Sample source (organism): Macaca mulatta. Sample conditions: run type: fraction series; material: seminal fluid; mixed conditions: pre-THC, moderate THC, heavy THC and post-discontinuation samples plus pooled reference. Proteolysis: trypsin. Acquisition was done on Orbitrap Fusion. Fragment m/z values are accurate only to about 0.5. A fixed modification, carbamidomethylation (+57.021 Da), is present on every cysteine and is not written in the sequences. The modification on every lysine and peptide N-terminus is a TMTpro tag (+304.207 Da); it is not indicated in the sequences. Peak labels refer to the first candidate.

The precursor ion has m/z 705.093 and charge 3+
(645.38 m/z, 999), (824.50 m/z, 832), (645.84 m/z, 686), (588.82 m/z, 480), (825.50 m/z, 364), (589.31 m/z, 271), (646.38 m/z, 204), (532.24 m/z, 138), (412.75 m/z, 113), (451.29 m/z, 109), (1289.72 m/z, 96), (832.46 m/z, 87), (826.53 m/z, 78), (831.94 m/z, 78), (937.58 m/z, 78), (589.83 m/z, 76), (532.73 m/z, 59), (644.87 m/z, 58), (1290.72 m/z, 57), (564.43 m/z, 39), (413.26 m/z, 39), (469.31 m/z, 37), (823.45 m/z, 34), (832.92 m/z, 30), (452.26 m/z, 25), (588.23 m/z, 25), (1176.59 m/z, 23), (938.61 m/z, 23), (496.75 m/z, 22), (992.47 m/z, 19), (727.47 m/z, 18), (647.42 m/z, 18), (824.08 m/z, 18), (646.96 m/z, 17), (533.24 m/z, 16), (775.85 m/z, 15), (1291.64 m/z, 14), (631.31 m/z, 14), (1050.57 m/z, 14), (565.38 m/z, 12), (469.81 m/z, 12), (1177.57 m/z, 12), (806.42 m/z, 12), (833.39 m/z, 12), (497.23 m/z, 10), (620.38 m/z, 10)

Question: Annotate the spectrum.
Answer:
  451.29 y1
  564.43 y2
  727.47 y3
  824.50 y4
  412.75 y4++
  937.58 y5
  469.31 y5++
  620.38 b3
  496.75 b7++
  532.24 b8++
  1176.59 b9
  588.82 b9++
  1289.72 b10
  645.38 b10++
  832.46 b13++
  452.26 y1 M+1
  565.38 y2 M+1
  825.50 y4 M+1
  938.61 y5 M+1
  1177.57 b9 M+1
  1290.72 b10 M+1

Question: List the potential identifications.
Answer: {"AIMESGVAIIPYLK": 0.99}

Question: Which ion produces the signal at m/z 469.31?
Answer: Ion: y5++. m/z: 469.31. Corresponds to the last 5 residues (IPYLK), charge 2+.

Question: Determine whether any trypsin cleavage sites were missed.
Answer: No site was missed.

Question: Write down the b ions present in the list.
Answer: b3, b7, b8, b9, b10 and b13.

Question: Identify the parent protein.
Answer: Carboxylic ester hydrolase (CES5A, F7AIM4), residues 276 to 289; the same sequence is also encoded elsewhere (other genes: 1).